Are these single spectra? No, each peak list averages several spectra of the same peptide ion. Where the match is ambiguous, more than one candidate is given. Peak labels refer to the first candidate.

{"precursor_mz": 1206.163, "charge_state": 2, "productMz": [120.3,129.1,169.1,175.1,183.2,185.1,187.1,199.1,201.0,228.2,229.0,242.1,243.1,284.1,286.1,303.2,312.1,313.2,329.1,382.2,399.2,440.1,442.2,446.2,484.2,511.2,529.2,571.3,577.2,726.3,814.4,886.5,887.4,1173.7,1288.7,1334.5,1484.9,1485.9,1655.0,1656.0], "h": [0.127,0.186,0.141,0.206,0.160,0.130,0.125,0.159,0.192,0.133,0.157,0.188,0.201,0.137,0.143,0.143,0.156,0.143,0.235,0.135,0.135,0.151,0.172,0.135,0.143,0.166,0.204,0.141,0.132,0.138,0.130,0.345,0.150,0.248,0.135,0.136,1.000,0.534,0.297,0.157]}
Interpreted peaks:
y1+: 175.1
y8+: 886.5
y11+: 1173.7
y12+: 1288.7
y14+: 1484.9
y16+: 1655.0
b5+: 529.2
b8+: 814.4
b2-H2O+: 199.1
b3-H2O+: 312.1
b4-H2O+: 440.1
b5-H2O+: 511.2
immonium F: 120.3
y8+ isotope: 887.4
y14+ isotope: 1485.9
y16+ isotope: 1656.0
Candidate: ESLQAEVGLPVDSSIPVIVFVGR (probable, 90%)
PTMs: none; Formula: C109H179N27O34; Backbone bonds with an ion: 8 of 22; Residues whose order the peaks leave open: E1-A5, E6-V7, P10-V11, S13-I15, P16-G22

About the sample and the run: The analysed material came from Zea mays. The peptide ions were fragmented by HCD. Fragment masses are of low resolution, good to about 0.5 m/z.